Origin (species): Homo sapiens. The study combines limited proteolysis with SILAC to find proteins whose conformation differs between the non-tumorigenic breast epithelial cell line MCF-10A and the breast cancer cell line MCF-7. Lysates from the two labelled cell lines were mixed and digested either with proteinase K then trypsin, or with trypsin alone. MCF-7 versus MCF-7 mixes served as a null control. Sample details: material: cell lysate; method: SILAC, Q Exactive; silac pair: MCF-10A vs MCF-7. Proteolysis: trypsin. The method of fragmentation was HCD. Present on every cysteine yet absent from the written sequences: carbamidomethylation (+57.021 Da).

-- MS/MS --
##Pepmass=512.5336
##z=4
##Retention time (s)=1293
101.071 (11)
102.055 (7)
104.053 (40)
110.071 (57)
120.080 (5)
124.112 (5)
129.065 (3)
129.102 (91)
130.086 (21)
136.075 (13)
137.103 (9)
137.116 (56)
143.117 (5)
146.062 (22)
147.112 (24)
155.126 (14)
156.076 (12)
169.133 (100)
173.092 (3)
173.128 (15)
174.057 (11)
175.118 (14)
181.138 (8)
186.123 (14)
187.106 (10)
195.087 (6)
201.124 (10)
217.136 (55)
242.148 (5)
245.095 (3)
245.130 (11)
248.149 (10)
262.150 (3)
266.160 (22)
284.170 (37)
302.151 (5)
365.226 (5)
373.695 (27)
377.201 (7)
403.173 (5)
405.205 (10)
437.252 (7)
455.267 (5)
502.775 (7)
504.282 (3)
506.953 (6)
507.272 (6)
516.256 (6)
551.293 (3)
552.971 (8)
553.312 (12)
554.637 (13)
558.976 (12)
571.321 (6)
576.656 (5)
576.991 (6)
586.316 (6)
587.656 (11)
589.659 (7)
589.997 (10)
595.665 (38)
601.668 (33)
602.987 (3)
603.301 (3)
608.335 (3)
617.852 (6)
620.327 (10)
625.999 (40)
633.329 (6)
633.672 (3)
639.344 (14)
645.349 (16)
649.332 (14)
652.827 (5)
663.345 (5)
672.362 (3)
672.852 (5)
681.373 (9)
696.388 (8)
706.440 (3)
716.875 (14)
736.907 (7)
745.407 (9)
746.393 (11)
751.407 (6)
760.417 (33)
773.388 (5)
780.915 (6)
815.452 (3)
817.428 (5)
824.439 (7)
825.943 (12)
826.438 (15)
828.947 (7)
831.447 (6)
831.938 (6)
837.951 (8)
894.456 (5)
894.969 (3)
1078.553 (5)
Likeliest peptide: LMGAGKKEHTGRLVIGDHK
Certainty: secure
Close rivals: n/a
PTMs: none | Calculated monoisotopic mass: 2046.1157 Da | Error: -5.1 ppm | Backbone bonds with an ion: 9 of 18 | From protein: Small acidic protein (SMAP, O00193) | Taxon: Homo sapiens | Measured neutral mass: 2046.105 Da | Order not shown by the fragments: G5-K6, H9-D17
Marked peaks:
  147.112 y1
  284.170 y2
  681.373 y12++
  745.407 y13++
  558.976 y15+++
  601.668 y17+++
  645.349 y18+++
  245.130 b2
  302.151 b3
  815.452 b8
  129.102 y1-H2O
  130.086 y1-NH3
  266.160 y2-H2O
  551.293 y5-H2O
  608.335 y11-NH3++
  672.362 y12-H2O++
  672.852 y12-NH3++
  736.907 y13-NH3++
  217.136 a2
  102.055 imm E
  104.053 imm M
  110.071 imm H